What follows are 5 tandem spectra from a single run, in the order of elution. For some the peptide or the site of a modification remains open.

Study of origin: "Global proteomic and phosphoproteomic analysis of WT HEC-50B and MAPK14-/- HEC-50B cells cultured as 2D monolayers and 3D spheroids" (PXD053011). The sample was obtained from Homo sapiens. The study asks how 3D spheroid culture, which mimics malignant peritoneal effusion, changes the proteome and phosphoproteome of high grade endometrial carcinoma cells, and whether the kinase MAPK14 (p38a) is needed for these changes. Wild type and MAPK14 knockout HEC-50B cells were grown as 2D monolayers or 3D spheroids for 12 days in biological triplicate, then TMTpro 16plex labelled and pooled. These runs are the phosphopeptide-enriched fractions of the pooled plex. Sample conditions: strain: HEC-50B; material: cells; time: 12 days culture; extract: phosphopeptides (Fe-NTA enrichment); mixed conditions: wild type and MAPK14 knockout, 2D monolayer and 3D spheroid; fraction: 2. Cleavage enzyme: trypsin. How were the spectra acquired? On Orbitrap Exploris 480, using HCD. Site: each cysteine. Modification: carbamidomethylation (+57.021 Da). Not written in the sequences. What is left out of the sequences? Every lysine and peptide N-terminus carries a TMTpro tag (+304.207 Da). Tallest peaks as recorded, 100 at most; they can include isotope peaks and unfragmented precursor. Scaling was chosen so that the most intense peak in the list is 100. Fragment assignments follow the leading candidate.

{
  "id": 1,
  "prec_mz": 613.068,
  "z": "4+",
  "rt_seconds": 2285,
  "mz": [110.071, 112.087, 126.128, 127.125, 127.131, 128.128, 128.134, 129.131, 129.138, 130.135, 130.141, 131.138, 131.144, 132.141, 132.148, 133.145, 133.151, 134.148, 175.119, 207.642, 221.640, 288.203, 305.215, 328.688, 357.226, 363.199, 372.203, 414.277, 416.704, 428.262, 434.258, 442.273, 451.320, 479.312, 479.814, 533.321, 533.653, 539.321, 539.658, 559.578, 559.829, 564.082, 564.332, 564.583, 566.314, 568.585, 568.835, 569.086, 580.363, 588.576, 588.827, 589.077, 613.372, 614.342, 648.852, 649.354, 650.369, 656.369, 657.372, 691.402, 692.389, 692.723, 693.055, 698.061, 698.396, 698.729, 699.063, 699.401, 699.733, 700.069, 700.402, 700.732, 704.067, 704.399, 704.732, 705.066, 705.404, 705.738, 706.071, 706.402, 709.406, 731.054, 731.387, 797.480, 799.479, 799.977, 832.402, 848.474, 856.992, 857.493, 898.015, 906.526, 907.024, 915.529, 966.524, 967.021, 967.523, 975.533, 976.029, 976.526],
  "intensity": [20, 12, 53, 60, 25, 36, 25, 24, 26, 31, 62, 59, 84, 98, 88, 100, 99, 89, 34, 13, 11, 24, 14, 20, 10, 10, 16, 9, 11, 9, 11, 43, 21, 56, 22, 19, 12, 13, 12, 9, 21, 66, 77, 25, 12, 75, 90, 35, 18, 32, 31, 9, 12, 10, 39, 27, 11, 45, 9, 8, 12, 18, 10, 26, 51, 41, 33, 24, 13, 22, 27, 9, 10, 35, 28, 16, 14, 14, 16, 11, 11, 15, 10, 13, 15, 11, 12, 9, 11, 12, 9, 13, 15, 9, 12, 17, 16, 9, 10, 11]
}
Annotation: {"110.071": "imm. H", "112.087": "imm. R-NH3", "126.128": "reporter ion", "127.125": "reporter ion", "127.131": "reporter ion", "128.128": "reporter ion", "128.134": "reporter ion", "129.131": "reporter ion", "129.138": "reporter ion", "130.135": "reporter ion", "130.141": "reporter ion", "131.138": "reporter ion", "131.144": "reporter ion", "132.141": "reporter ion", "132.148": "reporter ion", "133.145": "reporter ion", "133.151": "reporter ion", "134.148": "reporter ion", "175.119": "y1", "221.640": "b1^2+", "288.203": "y2", "305.215": "whole tag", "328.688": "b3^2+", "357.226": "y3-H3PO4", "363.199": "b4-H2O^2+", "372.203": "b4^2+", "414.277": "a1", "428.262": "y4-H3PO4", "442.273": "b1", "479.312": "y6-H3PO4^2+", "479.814": "y6-H3PO4^2+ iso1", "588.576": "prec-H3PO4^4+", "588.827": "prec-H3PO4^4+ iso1", "589.077": "prec-H3PO4^4+ iso2", "648.852": "b9-H3PO4^2+", "649.354": "b9-H3PO4^2+ iso1", "656.369": "b3", "657.372": "b3 iso1"}
Putative peptide: HVDSLSQRS[Phospho]PKAS[Phospho]LR
Probability: 0.85
Runners-up: HVDSLS[Phospho]QRSPKAS[Phospho]LR, probability 0.10
Calculated mass: 2448.2537 Da | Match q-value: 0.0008 | Observed mass: 2448.243 Da

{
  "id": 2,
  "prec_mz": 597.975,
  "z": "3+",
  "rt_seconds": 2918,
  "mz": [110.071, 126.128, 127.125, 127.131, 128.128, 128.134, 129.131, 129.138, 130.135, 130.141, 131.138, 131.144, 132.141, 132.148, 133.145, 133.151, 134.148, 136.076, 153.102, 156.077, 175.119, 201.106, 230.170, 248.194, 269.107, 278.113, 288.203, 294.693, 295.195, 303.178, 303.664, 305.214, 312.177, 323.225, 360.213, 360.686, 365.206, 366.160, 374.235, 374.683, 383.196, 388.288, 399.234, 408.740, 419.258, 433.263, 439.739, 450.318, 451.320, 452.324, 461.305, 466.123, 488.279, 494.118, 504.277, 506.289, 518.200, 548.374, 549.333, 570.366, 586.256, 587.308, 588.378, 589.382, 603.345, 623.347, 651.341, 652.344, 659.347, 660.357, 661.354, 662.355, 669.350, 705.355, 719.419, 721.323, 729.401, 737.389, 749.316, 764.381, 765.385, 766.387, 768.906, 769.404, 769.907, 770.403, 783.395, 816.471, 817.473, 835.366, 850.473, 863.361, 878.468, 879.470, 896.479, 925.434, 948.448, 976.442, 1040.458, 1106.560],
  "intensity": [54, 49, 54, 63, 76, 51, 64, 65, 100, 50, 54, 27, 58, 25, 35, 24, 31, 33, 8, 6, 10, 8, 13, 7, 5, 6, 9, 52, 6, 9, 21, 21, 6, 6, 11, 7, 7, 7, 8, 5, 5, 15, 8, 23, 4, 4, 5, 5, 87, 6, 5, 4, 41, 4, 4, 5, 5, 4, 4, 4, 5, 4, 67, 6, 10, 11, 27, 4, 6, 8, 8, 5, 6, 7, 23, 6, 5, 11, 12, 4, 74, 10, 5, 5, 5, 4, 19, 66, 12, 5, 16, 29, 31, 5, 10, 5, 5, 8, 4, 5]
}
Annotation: {"110.071": "imm. H", "126.128": "reporter ion", "127.125": "reporter ion", "127.131": "reporter ion", "128.128": "reporter ion", "128.134": "reporter ion", "129.131": "reporter ion", "129.138": "reporter ion", "130.135": "reporter ion", "130.141": "reporter ion", "131.138": "reporter ion", "131.144": "reporter ion", "132.141": "reporter ion", "132.148": "reporter ion", "133.145": "reporter ion", "133.151": "reporter ion", "134.148": "reporter ion", "136.076": "imm. Y", "269.107": "MH internal", "278.113": "NY internal", "294.693": "y2^2+", "295.195": "y2^2+ iso1", "305.214": "whole tag", "360.213": "y3^2+", "366.160": "PMH internal", "408.740": "y4^2+", "451.320": "y1", "452.324": "y1 iso1", "488.279": "b2-H3PO4", "570.366": "y2-H2O", "586.256": "b2", "588.378": "y2", "589.382": "y2 iso1", "651.341": "b3-H3PO4", "652.344": "b3-H3PO4 iso1", "719.419": "y3", "721.323": "a3", "749.316": "b3", "765.385": "b4-H3PO4", "766.387": "b4-H3PO4 iso1", "816.471": "y4", "817.473": "y4 iso1", "835.366": "a4", "863.361": "b4", "878.468": "b5-H3PO4", "879.470": "b5-H3PO4 iso1", "948.448": "a5", "976.442": "b5", "1106.560": "b7-H3PO4"}
Putative peptide: S[Phospho]NYNLPMHK
Probability: 0.99
Runners-up: none found
Calculated mass: 1790.9036 Da | Observed mass: 1790.903 Da

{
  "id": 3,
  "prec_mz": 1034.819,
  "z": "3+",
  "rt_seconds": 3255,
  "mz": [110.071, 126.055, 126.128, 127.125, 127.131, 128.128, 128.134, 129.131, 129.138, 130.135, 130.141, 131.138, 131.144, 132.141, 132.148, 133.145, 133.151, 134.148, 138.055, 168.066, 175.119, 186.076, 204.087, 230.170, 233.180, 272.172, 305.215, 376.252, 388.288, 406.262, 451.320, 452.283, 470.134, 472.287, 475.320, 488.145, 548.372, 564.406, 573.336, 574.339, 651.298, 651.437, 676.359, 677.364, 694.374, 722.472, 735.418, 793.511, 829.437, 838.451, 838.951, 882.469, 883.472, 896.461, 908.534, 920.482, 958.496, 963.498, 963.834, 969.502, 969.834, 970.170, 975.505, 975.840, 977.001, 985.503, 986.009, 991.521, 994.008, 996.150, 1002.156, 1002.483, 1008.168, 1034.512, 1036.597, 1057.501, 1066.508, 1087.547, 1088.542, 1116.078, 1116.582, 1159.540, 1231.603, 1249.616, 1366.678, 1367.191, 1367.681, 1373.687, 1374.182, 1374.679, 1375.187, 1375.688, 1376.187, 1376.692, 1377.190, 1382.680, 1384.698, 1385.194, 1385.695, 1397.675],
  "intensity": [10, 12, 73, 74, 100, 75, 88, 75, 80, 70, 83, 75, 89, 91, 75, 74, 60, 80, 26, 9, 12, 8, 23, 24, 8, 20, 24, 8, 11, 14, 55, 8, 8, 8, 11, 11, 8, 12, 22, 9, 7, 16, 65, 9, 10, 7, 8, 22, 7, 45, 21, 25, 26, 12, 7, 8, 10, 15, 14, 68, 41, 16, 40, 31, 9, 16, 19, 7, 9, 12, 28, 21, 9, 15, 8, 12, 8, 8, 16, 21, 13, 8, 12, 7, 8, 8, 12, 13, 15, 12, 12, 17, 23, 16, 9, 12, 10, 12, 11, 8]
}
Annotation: {"126.128": "reporter ion", "127.125": "reporter ion", "127.131": "reporter ion", "128.128": "reporter ion", "128.134": "reporter ion", "129.131": "reporter ion", "129.138": "reporter ion", "130.135": "reporter ion", "130.141": "reporter ion", "131.138": "reporter ion", "131.144": "reporter ion", "132.141": "reporter ion", "132.148": "reporter ion", "133.145": "reporter ion", "133.151": "reporter ion", "134.148": "reporter ion", "305.215": "whole tag", "406.262": "b1", "451.320": "y1", "564.406": "y2", "651.437": "y3", "676.359": "y10^2+", "722.472": "y4", "793.511": "y5", "829.437": "y13-H2O^2+", "838.451": "y13^2+", "838.951": "y13^2+ iso1", "908.534": "y6", "920.482": "b7-H3PO4", "958.496": "y16-H3PO4^2+", "991.521": "b8-H3PO4", "994.008": "y17-H3PO4^2+", "1002.156": "prec-H3PO4^3+", "1002.483": "prec-H3PO4^3+ iso1", "1036.597": "y7", "1116.078": "y19-H3PO4^2+", "1116.582": "y19-H3PO4^2+ iso1"}
Putative peptide: TGSGS[Phospho]PFAGNS[Phospho]PAREGEQDAASLK
Probability: 0.99
Runners-up: none found
Calculated mass: 3101.4353 Da | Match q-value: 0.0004 | Observed mass: 3101.435 Da

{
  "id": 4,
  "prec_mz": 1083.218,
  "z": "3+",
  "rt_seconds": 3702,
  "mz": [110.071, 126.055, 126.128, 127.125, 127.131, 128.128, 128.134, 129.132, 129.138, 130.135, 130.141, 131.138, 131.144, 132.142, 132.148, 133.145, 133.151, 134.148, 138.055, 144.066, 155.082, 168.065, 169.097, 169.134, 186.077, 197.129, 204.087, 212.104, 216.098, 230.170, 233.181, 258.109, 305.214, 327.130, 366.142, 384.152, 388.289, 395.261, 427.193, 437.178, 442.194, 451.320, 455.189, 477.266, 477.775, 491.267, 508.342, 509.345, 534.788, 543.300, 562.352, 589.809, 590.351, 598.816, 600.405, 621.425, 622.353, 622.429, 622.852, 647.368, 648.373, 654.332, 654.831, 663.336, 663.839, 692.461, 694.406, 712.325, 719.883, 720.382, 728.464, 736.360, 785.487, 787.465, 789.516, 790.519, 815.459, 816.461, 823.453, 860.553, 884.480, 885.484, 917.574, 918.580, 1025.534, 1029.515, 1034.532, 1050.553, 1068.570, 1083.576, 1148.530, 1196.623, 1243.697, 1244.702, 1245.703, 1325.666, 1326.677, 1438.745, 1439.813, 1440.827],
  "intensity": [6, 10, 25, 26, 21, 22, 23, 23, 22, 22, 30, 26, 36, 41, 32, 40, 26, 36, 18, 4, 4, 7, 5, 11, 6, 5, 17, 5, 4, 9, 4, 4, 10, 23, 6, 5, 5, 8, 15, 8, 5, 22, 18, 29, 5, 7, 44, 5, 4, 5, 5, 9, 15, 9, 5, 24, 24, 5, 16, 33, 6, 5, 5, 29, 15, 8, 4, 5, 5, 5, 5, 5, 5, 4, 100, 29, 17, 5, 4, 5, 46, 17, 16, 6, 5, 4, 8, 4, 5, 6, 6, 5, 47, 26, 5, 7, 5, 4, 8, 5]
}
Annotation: {"126.128": "reporter ion", "127.125": "reporter ion", "127.131": "reporter ion", "128.128": "reporter ion", "128.134": "reporter ion", "129.132": "reporter ion", "129.138": "reporter ion", "130.135": "reporter ion", "130.141": "reporter ion", "131.138": "reporter ion", "131.144": "reporter ion", "132.142": "reporter ion", "132.148": "reporter ion", "133.145": "reporter ion", "133.151": "reporter ion", "134.148": "reporter ion", "155.082": "GP internal", "169.097": "PA internal", "169.134": "PV-CO internal", "197.129": "PV internal", "212.104": "PGG internal", "216.098": "SQ internal", "258.109": "QE internal", "305.214": "whole tag", "327.130": "PGGD internal", "384.152": "PGGDG internal", "395.261": "y5^2+", "442.194": "PSQE internal", "451.320": "y1", "455.189": "PGGDGA internal", "477.266": "b2", "508.342": "y2", "509.345": "y2 iso1", "562.352": "a3", "590.351": "b3", "621.425": "y3", "622.353": "y11^2+", "622.429": "y3 iso1", "622.852": "y11^2+ iso1", "647.368": "b4", "648.373": "b4 iso1", "692.461": "y4", "787.465": "a6", "789.516": "y5", "790.519": "y5 iso1", "815.459": "b6", "816.461": "b6 iso1", "860.553": "y6", "884.480": "b7-H3PO4", "885.484": "b7-H3PO4 iso1", "917.574": "y7", "918.580": "y7 iso1", "1050.553": "prec-H3PO4^3+", "1068.570": "b9-H3PO4", "1148.530": "b9-H2O", "1196.623": "b10-H3PO4", "1243.697": "y11", "1244.702": "y11 iso1", "1245.703": "y11 iso2", "1325.666": "b11-H3PO4", "1326.677": "b11-H3PO4 iso1", "1438.745": "b12-H3PO4", "1439.813": "y13", "1440.827": "y13 iso1"}
Putative peptide: GDLGPAS[Phospho]PSQELGSQPVPGGDGAPALGK
Probability: 0.95
Runners-up: none found
Calculated mass: 3246.6419 Da | Observed mass: 3246.632 Da

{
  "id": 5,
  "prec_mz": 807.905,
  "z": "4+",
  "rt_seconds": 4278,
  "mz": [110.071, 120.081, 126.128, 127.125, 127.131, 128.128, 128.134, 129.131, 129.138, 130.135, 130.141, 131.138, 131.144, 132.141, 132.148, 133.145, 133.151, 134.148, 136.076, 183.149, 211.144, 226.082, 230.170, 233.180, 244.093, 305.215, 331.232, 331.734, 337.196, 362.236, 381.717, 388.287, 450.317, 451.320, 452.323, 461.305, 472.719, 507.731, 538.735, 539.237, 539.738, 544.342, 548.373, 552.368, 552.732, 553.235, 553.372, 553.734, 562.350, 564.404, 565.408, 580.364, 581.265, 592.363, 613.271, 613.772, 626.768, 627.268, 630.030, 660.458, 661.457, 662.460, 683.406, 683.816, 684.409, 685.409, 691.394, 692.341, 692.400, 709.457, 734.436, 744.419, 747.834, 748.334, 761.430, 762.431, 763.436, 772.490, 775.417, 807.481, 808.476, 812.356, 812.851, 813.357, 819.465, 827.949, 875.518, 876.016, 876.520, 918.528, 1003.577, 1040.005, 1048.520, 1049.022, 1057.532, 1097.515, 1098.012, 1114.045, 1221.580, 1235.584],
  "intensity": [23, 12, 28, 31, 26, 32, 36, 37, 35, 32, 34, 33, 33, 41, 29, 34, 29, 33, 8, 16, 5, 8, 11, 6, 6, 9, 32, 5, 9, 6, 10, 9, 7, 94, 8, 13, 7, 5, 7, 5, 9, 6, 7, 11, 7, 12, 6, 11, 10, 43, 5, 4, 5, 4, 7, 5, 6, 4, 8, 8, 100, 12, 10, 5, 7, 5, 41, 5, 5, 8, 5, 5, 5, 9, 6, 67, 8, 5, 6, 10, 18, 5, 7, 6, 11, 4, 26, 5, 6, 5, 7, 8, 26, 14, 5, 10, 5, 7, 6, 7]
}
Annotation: {"120.081": "imm. F", "126.128": "reporter ion", "127.125": "reporter ion", "127.131": "reporter ion", "128.128": "reporter ion", "128.134": "reporter ion", "129.131": "reporter ion", "129.138": "reporter ion", "130.135": "reporter ion", "130.141": "reporter ion", "131.138": "reporter ion", "131.144": "reporter ion", "132.141": "reporter ion", "132.148": "reporter ion", "133.145": "reporter ion", "133.151": "reporter ion", "134.148": "reporter ion", "183.149": "PL-CO internal", "211.144": "PL internal", "226.082": "NE-H2O internal", "244.093": "NE internal", "305.215": "whole tag", "331.232": "y3^2+", "331.734": "y3^2+ iso1", "362.236": "b1", "451.320": "y1", "452.323": "y1 iso1", "461.305": "b2", "544.342": "b3-H2O", "562.350": "b3", "564.404": "y2", "565.408": "y2 iso1", "661.457": "y3", "662.460": "y3 iso1", "691.394": "b4", "692.400": "b4 iso1", "734.436": "a5", "744.419": "b5-H2O", "762.431": "b5", "763.436": "b5 iso1", "772.490": "y4-H2O", "827.949": "b12^2+", "875.518": "b6", "876.520": "b6 iso1", "1003.577": "b7", "1040.005": "b15^2+", "1048.520": "b16-H3PO4^2+", "1049.022": "b16-H3PO4^2+ iso1", "1097.515": "b16^2+", "1098.012": "b16^2+ iso1", "1114.045": "b17-H3PO4^2+", "1235.584": "b19-H3PO4^2+"}
Putative peptide: GVTEAIQNFSFRS[Phospho]QEDMNEPLK
Probability: 0.80
Runners-up: GVTEAIQNFS[Phospho]FRSQEDMNEPLK, probability 0.15
Observed mass: 3227.591 Da